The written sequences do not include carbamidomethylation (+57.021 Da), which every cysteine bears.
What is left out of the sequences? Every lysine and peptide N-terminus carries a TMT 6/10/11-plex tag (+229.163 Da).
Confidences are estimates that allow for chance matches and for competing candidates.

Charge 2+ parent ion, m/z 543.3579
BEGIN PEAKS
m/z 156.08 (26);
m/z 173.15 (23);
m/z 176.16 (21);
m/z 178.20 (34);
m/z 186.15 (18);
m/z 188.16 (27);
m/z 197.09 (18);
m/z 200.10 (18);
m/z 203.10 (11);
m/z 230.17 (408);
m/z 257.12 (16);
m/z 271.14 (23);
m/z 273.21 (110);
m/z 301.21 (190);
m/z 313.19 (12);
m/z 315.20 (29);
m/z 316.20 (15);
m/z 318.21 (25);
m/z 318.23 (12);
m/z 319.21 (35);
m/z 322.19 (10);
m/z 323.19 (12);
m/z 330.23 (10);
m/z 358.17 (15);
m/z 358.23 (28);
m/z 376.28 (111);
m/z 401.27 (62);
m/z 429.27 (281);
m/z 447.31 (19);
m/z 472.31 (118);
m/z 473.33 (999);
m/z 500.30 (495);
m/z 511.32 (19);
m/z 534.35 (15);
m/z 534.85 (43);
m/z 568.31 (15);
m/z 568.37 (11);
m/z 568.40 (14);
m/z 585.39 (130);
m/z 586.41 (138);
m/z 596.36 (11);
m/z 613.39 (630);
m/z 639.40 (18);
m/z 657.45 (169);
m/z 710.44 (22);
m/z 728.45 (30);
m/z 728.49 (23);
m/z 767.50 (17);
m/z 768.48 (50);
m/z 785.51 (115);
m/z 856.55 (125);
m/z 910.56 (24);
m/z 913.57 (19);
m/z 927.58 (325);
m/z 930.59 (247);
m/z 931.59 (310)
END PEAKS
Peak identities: 376.28: y1, 473.33: y2, 586.41: y3, 657.45: y4, 728.49: y5, 785.51: y6, 301.21: b1, 358.23: b2, 429.27: b3, 500.30: b4, 613.39: b5, 710.44: b6, 568.40: y3-H2O, 768.48: y6-NH3, 273.21: a1, 330.23: a2, 401.27: a3, 472.31: a4, 585.39: a5, 534.35: precursor-H2O²⁺, 534.85: precursor-NH3²⁺, 200.10: int(GAA), 313.19: int(GAAL), 230.17: tag ion
Peptide candidates:
1) AGAALPK | likely, 65%
2) AGAAPLK | long shot, 5%
3) anything else | long shot, 30%
These differ by one swap of neighbours.
Neutral mass: 1084.701 Da

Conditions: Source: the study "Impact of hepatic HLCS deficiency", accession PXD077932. Source species: Mus musculus. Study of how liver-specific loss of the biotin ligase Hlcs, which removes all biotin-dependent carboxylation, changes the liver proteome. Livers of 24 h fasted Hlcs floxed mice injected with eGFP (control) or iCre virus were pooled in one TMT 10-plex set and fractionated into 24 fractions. Sample conditions: run type: fraction series; material: liver; genotype: Hlcs floxed; time: 24 h fasted; tmt mix: eGFP-injected control and iCre-injected Hlcs liver knockout; fraction: 6. Digestion of the proteins employed trypsin. Spectra were recorded on Orbitrap Fusion Lumos using HCD fragmentation.